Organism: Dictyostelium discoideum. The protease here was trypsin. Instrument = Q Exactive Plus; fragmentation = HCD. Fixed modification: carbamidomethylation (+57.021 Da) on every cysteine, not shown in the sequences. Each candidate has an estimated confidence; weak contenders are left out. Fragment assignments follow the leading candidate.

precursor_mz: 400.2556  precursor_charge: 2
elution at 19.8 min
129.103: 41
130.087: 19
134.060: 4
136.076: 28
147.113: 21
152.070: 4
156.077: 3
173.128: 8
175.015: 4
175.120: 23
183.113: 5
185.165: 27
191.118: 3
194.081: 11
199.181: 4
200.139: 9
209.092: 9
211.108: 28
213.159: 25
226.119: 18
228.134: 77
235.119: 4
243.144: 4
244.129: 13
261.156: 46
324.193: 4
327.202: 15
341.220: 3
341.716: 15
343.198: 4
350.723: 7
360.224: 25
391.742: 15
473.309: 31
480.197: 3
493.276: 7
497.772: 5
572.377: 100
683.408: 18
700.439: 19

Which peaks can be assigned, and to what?
- 147.113: y1
- 261.156: y2
- 360.224: y3
- 473.309: y4
- 572.377: y5
- 700.439: y6
- 350.723: y6²⁺
- 228.134: b2
- 327.202: b3
- 129.103: y1-H2O
- 130.087: y1-NH3
- 243.144: y2-H2O
- 244.129: y2-NH3
- 343.198: y3-NH3
- 683.408: y6-NH3
- 211.108: b2-NH3
- 200.139: a2
- 391.742: prec-NH3²⁺
- 185.165: VL-CO internal
- 213.159: VL internal
- 341.220: QVL internal

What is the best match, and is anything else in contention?
1. VQVLVNK (prob. 99%)